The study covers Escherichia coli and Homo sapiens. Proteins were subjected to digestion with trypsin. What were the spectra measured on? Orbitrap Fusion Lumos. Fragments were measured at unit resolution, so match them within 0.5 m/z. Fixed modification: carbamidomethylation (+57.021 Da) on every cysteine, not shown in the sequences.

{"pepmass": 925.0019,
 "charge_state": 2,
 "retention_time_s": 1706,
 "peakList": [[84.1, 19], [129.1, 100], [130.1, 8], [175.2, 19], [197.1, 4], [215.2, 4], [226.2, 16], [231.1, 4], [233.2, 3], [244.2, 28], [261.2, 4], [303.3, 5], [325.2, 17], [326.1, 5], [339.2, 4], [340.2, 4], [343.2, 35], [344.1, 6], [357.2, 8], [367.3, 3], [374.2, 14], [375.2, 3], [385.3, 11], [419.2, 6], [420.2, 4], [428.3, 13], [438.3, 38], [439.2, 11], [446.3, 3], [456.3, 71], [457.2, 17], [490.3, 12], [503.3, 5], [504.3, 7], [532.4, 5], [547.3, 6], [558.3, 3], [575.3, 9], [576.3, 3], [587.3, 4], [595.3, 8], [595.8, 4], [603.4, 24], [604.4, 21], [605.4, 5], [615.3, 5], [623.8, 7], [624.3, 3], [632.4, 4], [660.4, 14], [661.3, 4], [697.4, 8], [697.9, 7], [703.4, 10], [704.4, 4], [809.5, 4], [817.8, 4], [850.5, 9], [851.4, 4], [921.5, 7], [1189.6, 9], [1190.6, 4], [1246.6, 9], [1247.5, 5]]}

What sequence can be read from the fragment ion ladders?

For precursor m/z 925.0019 and charge 2+: neutral mass 1847.989 Da.

y series read C-terminus first; origin at water plus a proton (19.018):
y1 175.2: +156.2 = R
y2 303.3: +128.1 = K/Q
y3 374.2: +70.9 = A
y4 503.3: +129.1 = E
y5 604.4: +101.1 = T
y6 703.4: +99.0 = V
y7 850.5: +147.1 = F
y8 921.5: +71.0 = A
y? 1189.6: +268.1 = possibly H + M
y? 1246.6: +57.0 = G
MH+ exceeds the last y ion by 602.4, corresponding to a gap that this step does not resolve

With a proton (1.007) as the starting point, the b ladder from the N-terminus reads:
b2 215.2: +214.2 = possibly D + V, or L/I + T
b3 343.2: +128.0 = K/Q
b4 456.3: +113.1 = L/I
b5 603.4: +147.1 = F
b6 660.4: +57.0 = G

Partial sequence: <gap 214.2>(K/Q)LFG<gap 268.1>AFVTEA(K/Q)R. Leu and Ile weigh the same, so both are written L.

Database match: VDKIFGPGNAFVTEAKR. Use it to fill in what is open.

- VD: calculated 214.095, observed 214.2
- PGN: calculated 268.117, observed 268.1
Its calculated mass is 1847.989 Da, and the precursor gives 1847.989.

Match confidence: almost certain, 99%
Annotation:
m/z 175.2: y1
m/z 197.1: b2-H2O
m/z 215.2: b2
m/z 303.3: y2
m/z 325.2: b3-H2O
m/z 343.2: b3
m/z 357.2: y3-NH3
m/z 374.2: y3
m/z 375.2: y3 isotope
m/z 428.3: a4
m/z 438.3: b4-H2O
m/z 456.3: b4
m/z 457.2: b4 isotope
m/z 503.3: y4
m/z 575.3: a5
m/z 587.3: y5-NH3
m/z 595.3: y11++
m/z 603.4: b5
m/z 604.4: y5
m/z 605.4: y5 isotope
m/z 632.4: a6
m/z 660.4: b6
m/z 661.3: b6 isotope
m/z 697.4: y13++
m/z 703.4: y6
m/z 704.4: y6 isotope
m/z 850.5: y7
m/z 851.4: y7 isotope
m/z 921.5: y8
m/z 1189.6: y11
m/z 1190.6: y11 isotope
m/z 1246.6: y12
m/z 1247.5: y12 isotope